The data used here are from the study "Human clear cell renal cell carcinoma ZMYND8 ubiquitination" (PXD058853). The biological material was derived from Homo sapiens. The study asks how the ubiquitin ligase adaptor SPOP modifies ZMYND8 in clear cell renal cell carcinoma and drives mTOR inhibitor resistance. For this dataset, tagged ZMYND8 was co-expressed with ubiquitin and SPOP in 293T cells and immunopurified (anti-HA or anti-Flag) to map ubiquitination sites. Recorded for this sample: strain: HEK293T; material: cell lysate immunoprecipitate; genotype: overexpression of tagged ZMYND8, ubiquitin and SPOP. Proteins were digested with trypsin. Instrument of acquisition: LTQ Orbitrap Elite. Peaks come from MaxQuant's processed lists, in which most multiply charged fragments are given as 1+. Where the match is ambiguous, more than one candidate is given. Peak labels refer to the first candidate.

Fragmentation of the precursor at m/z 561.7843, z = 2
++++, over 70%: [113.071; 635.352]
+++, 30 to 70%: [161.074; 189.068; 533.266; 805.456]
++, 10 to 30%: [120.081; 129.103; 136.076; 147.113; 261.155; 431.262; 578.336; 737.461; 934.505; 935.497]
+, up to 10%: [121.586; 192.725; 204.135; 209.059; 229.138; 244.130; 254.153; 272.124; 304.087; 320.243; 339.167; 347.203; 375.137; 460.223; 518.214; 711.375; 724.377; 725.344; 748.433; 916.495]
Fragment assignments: y6 = 635.352 | a2 = 161.074 | y8 = 805.456 | y10^2 = 533.266 | b2 = 189.068 | y2 = 261.155 | y9 = 934.505 | y4 = 431.262 | Imm-F = 120.081 | y1 = 147.113 | y1-H2O = 129.103 | y5 = 578.336 | y7 = 748.433 | y9-H2O = 916.495 | b4 = 375.137 | y2-NH3 = 244.130
Best candidate: GMEGIGFGINK
Confidence: 0.99
Also possible: none
PTMs: none; Calculated mass: 1121.5539 Da; Backbone bonds with an ion: 9 of 10; Taxon: Homo sapiens; Observed mass: 1121.554 Da